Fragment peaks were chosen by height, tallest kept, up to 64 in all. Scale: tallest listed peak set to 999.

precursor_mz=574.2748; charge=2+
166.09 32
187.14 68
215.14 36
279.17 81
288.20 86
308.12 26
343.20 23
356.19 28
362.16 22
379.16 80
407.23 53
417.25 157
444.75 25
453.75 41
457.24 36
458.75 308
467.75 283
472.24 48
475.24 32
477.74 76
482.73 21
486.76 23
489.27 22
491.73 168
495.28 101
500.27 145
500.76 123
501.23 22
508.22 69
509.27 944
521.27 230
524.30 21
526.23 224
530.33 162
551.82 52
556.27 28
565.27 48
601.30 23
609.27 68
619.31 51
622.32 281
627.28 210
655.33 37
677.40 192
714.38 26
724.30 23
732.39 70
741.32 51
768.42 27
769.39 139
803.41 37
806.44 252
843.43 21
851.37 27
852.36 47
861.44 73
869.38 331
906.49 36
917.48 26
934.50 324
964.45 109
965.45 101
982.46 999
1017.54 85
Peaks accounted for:
- y1 +F, 166.09
- y2 +I, 279.17
- y3 +Q, 407.23
- y4 +N, 521.27
- y5 +T, 622.32
- y6 +F, 769.39
- b3 +SYG, 308.12
- b4 +A, 379.16
- b5 +F, 526.23
- b6 +T, 627.28
- b7 +N, 741.32
- b8 +Q, 869.38
- b9 +I, 982.46
- b5-H2O, 508.22
- b6-H2O, 609.27
- b7-NH3, 724.30
- b8-H2O, 851.37
- b8-NH3, 852.36
- b9-H2O, 964.45
- b9-NH3, 965.45
- prec-H2O 2+, 565.27
- internal NQI, 356.19
- internal TNQI, 457.24
Possible peptides:
  SYGAFTNQIF (very high, 99%)
Mods: none
Formula: C54H74N12O16
Monoisotopic mass: 1146.5346 Da
Precursor mass error: +0.4 ppm
Intensity explained: 43%
Backbone bonds with an ion: 7 of 9
Protein: Arf-GAP with SH3 domain, ANK repeat and PH domain-containing protein 1 (ASAP1, Q9ULH1)
Position in protein: 766-775
Measured neutral mass: 1146.535 Da
Residues whose order the peaks leave open: S1-G3
Likely interfering peptide: TLQEFLERI, 2+, precursor 574.82. Ions: b2 215.14, y2 288.20, b3 343.20, y3 417.25, b4 472.24, y4 530.33, b5 619.31, y5 677.40, b6 732.39, y6 806.44, b7 861.44, y7 934.50, b8 1017.54

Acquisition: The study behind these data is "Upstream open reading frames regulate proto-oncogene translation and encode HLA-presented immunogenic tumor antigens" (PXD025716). The sample originates from Homo sapiens. Conditions of this sample: material: CD34-enriched hematopoietic progenitor cells from mobilized blood; clinical group: benign (no hematological malignancy); extract: HLA class I peptides (W6/32 immunoaffinity); method: nano-LC-MS/MS, Orbitrap Fusion Lumos, CID, positive. Enzyme: none (no digestion step). Acquired with CID fragmentation.